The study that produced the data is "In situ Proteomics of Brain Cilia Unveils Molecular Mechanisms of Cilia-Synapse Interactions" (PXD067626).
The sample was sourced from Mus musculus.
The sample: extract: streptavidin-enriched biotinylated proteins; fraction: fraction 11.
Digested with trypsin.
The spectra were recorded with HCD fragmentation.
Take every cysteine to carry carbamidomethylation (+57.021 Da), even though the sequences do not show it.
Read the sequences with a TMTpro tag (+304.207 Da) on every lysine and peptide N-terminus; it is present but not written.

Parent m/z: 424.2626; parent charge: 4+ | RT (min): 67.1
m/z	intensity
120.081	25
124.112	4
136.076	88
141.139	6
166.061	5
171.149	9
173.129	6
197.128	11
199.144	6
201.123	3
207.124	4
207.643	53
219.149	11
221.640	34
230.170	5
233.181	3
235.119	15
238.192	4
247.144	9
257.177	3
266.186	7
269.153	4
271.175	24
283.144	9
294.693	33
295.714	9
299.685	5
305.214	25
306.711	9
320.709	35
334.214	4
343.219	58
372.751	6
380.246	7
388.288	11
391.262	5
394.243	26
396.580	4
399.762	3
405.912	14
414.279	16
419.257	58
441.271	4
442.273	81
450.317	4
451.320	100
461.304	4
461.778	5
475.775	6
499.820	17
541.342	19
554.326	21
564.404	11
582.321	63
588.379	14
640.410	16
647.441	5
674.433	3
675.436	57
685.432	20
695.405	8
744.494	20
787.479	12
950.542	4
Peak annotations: 451.320 -> y1 | 564.404 -> y2 | 647.441 -> y3 | 744.494 -> y4 | 372.751 -> y4++ | 442.273 -> b1 | 221.640 -> b1++ | 541.342 -> b2 | 271.175 -> b2++ | 640.410 -> b3 | 320.709 -> b3++ | 787.479 -> b4 | 394.243 -> b4++ | 950.542 -> b5 | 475.775 -> b5++ | 414.279 -> a1 | 171.149 -> VV-CO internal | 197.128 -> T[-18.0106]L internal | 199.144 -> VV internal | 219.149 -> VF-CO internal | 247.144 -> VF internal | 120.081 -> immonium F | 136.076 -> immonium Y | 305.214 -> cleaved tag
Plausible peptides: {"HVVFYPT[-18.0106]LK": "90%"}
PTMs: dehydration on T7 | Chemical formula: C71[13C]14H130N14[15N]4O17 | Explained intensity: 51% | Backbone bonds with an ion: 8 of 8 | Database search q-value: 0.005 | Protein: Chitinase domain-containing protein 1 (Chid1, Q922Q9) | Residues: 353-361 | Protein's organism: Mus musculus | Stretches of unproven order: none